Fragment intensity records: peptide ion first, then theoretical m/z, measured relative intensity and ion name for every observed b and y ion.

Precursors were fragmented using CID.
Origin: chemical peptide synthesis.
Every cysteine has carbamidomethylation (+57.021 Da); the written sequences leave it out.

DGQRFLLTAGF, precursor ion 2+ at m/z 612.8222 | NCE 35
223.108 : 21% [y2]
294.145 : 16% [y3]
301.114 : 1% [b3]
395.193 : 45% [y4]
457.215 : 15% [b4]
462.769 : 1% [y8++]
466.253 : 10% [b8++]
501.772 : 38% [b9++]
508.277 : 43% [y5]
526.798 : 4% [y9++]
530.283 : 87% [b10++]
555.309 : 2% [y10++]
604.284 : 15% [b5]
621.361 : 3% [y6]
717.368 : 52% [b6]
768.429 : 6% [y7]
830.452 : 100% [b7]
924.530 : 3% [y8]
931.500 : 49% [b8]
1002.537 : 40% [b9]
1059.558 : 15% [b10]

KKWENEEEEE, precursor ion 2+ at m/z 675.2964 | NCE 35
257.197 : 3% [b2]
277.103 : 3% [y2]
343.685 : 1% [b5++]
406.146 : 2% [y3]
443.277 : 4% [b3]
472.727 : 4% [b7++]
535.188 : 4% [y4]
537.249 : 9% [b8++]
572.319 : 13% [b4]
601.770 : 100% [b9++]
611.249 : 18% [y9++]
664.231 : 5% [y5]
686.362 : 5% [b5]
778.274 : 5% [y6]
815.405 : 11% [b6]
907.316 : 7% [y7]
944.447 : 15% [b7]
1073.490 : 28% [b8]
1093.396 : 6% [y8]
1202.532 : 6% [b9]
1221.491 : 4% [y9]

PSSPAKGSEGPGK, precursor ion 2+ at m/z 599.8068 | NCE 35
204.134 : 2% [y2]
272.124 : 6% [b3]
301.187 : 6% [y3]
358.208 : 31% [y4]
380.203 : 4% [y8++]
415.722 : 5% [y9++]
421.206 : 1% [b9++]
440.214 : 3% [b5]
464.248 : 29% [y10++]
487.251 : 3% [y5]
498.243 : 3% [b11++]
507.764 : 100% [y11++]
526.754 : 4% [b12++]
551.280 : 60% [y12++]
568.309 : 35% [b6]
574.283 : 9% [y6]
631.305 : 52% [y7]
712.362 : 3% [b8]
759.400 : 21% [y8]
830.437 : 5% [y9]
841.405 : 33% [b9]
898.427 : 13% [b10]
927.489 : 62% [y10]
1014.521 : 11% [y11]
1052.501 : 8% [b12]
1101.553 : 7% [y12]

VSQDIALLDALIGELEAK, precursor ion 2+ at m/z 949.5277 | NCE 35
315.166 : 2% [b3]
347.193 : 8% [y3]
430.193 : 5% [b4]
460.277 : 18% [y4]
472.277 : 4% [y9++]
529.790 : 3% [y10++]
543.277 : 15% [b5]
586.332 : 17% [y11++]
589.319 : 42% [y5]
614.314 : 6% [b6]
646.341 : 100% [y6]
678.393 : 9% [y13++]
727.398 : 21% [b7]
759.425 : 66% [y7]
792.448 : 5% [y15++]
840.483 : 46% [b8]
856.477 : 12% [y16++]
872.509 : 32% [y8]
899.993 : 6% [y17++]
943.546 : 8% [y9]
955.509 : 3% [b9]
1026.547 : 30% [b10]
1058.573 : 85% [y10]
1139.631 : 58% [b11]
1171.657 : 63% [y11]
1252.715 : 70% [b12]
1284.741 : 29% [y12]
1309.736 : 21% [b13]
1355.778 : 42% [y13]
1438.779 : 14% [b14]
1468.862 : 4% [y14]
1551.863 : 19% [b15]
1583.889 : 7% [y15]
1680.905 : 13% [b16]
1751.943 : 10% [b17]

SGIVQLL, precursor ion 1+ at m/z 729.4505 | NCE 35
258.145 : 3% [b3]
357.213 : 6% [b4]
373.245 : 8% [y3]
472.313 : 4% [y4]
485.272 : 20% [b5]
598.356 : 100% [b6]

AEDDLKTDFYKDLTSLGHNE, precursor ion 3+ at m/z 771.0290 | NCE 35
262.103 : 2% [y2]
399.162 : 1% [y3]
456.184 : 6% [y4]
544.225 : 1% [b5]
557.280 : 3% [y10++]
569.268 : 4% [y5]
599.767 : 4% [b10++]
638.812 : 3% [y11++]
656.300 : 13% [y6]
663.814 : 4% [b11++]
672.320 : 5% [b6]
712.346 : 14% [y12++]
721.328 : 24% [b12++]
757.348 : 11% [y7]
820.384 : 2% [y14++]
828.394 : 5% [b14++]
870.432 : 8% [y8]
871.910 : 5% [b15++]
884.431 : 4% [y15++]
888.395 : 12% [b8]
928.452 : 9% [b16++]
940.973 : 5% [y16++]
956.962 : 3% [b17++]
985.458 : 14% [y9]
998.487 : 3% [y17++]
1025.492 : 22% [b18++]
1035.463 : 100% [b9]
1056.000 : 3% [y18++]
1082.513 : 3% [b19++]
1113.553 : 3% [y10]
1198.526 : 8% [b10]
1326.621 : 1% [b11]

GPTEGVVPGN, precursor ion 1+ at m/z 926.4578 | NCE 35
287.135 : 3% [y3]
385.172 : 4% [b4]
386.203 : 4% [y4]
442.193 : 2% [b5]
541.262 : 6% [b6]
640.330 : 100% [b7]
737.383 : 4% [b8]
794.404 : 10% [b9]